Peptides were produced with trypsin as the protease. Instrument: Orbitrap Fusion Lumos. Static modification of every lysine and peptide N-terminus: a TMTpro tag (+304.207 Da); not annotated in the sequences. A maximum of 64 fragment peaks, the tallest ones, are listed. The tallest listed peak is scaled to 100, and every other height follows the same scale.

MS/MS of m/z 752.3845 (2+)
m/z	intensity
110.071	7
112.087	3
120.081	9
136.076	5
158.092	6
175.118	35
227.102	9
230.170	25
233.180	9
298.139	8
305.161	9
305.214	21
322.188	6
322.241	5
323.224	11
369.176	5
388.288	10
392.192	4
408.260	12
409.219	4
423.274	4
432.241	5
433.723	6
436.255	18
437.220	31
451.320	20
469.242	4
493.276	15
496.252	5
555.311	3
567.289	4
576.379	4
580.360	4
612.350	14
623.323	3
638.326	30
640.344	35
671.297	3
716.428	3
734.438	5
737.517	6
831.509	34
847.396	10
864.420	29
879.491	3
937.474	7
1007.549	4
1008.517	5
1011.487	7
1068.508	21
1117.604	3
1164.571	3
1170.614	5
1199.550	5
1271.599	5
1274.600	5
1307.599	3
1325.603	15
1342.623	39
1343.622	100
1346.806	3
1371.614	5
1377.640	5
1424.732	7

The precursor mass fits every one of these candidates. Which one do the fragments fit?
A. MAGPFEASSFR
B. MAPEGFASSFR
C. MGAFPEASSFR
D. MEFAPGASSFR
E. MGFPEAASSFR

Selected: E, MGFPEAASSFR.

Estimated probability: 99%
Interpreted peaks:
ion	m/z
imm(R-NH3)	112.087
imm(F)	120.081
y1-NH3+	158.092
y1+	175.118
internal PEA	298.139
y2-NH3+	305.161
intact tag	305.214
y2+	322.188
internal PEAA	369.176
y3-NH3+	392.192
a1+	408.260
y3+	409.219
b1+	436.255
b2+	493.276
y4+	496.252
y5+	567.289
a3+	612.350
y6+	638.326
b3+	640.344
y8-NH3+	847.396
y8+	864.420
b6+	937.474
b7+	1008.517
y9+	1011.487
y10+	1068.508
b9-H2O+	1164.571